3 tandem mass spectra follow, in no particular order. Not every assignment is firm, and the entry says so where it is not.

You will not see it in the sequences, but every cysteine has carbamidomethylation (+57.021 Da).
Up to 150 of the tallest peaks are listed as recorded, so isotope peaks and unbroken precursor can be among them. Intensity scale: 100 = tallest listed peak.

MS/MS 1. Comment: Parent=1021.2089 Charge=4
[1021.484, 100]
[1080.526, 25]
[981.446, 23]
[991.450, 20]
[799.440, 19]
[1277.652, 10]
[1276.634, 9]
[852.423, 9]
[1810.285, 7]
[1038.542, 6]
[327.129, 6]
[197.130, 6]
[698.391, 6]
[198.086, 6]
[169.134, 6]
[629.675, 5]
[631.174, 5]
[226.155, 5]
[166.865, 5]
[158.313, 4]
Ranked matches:
  QNTENTEEKNDNEDEDTPPKVEFTPVVEENSVFEK with an M+1 precursor (40%)
  QNTENTEEKNDN(+0.98)EDEDTPPKVEFTPVVEENSVFEK (5%)
  QNTENTEEKN(+0.98)DNEDEDTPPKVEFTPVVEENSVFEK (5%)
  another sequence or form (50%)
Measured neutral mass: 4080.806 Da (M+1 peak)
Fragment matches (best match): 327.129 = b3-17 | 698.391 = internal PPKVEF | 852.423 = y7 | 981.446 = y8 | 1080.526 = y9 | 1276.634 = y11

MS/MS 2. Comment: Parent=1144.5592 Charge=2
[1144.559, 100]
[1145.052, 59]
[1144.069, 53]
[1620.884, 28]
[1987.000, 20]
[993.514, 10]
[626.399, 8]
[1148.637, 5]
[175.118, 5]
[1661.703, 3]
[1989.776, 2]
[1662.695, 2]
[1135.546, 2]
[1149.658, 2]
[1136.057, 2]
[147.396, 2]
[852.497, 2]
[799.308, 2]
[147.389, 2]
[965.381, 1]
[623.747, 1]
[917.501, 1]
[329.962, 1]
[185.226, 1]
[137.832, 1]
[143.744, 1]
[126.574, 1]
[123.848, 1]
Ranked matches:
  WDYSDASASRPQAPEPALAVR with an M+1 precursor (90%)
Modifications: none
Theoretical neutral mass: 2286.1029 Da
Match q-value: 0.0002
Measured neutral mass: 2287.104 Da (M+1 peak)
Fragment matches: 175.118 = y1 | 626.399 = y6 | 852.497 = y8 | 965.381 = b9-18 | 993.514 = y19^2 | 1135.546 = parent-17^2 | 1136.057 = parent-17^2 isotope | 1148.637 = y11 | 1620.884 = y16 | 1661.703 = b15 | 1662.695 = b15 isotope

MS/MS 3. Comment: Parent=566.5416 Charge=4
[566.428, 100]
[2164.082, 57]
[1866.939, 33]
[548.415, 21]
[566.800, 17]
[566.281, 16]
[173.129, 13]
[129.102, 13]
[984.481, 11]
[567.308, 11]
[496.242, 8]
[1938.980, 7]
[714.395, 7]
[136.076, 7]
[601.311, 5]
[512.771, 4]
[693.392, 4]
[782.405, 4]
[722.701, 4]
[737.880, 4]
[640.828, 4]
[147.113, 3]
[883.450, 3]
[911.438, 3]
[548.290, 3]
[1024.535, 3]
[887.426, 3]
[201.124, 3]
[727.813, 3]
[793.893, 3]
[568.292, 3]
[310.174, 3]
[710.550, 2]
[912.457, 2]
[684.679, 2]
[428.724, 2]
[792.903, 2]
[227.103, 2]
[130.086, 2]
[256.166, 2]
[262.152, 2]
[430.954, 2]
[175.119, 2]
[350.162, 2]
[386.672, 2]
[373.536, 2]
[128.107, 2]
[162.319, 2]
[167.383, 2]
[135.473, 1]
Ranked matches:
  VPEATKDELNAALESAKN(+0.98)AYK (95%)
Modifications: deamidation on N18
Theoretical neutral mass: 2262.1380 Da
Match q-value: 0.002
Measured neutral mass: 2262.137 Da
Fragment matches: 129.102 = y1-18 | 130.086 = y1-17 | 136.076 = imm. Y | 147.113 = y1 | 227.103 = internal PE | 256.166 = internal AAL | 310.174 = y2 | 496.242 = y4 | 512.771 = y9^2 | 548.290 = y10^2 | 640.828 = y12^2 | 782.405 = y7 | 883.450 = y16^2 | 911.438 = y8 | 1024.535 = y9 | 1866.939 = y17 | 2164.082 = y20

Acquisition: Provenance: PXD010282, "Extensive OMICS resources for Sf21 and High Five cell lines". Species listed for the study: Spodoptera frugiperda and Trichoplusia ni. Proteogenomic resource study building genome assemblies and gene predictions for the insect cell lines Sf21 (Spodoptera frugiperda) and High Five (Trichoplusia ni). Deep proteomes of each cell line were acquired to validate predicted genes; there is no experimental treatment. Peptides were produced with trypsin as the protease. Where isotope peaks gave a fragment's charge, it was converted to its singly charged m/z.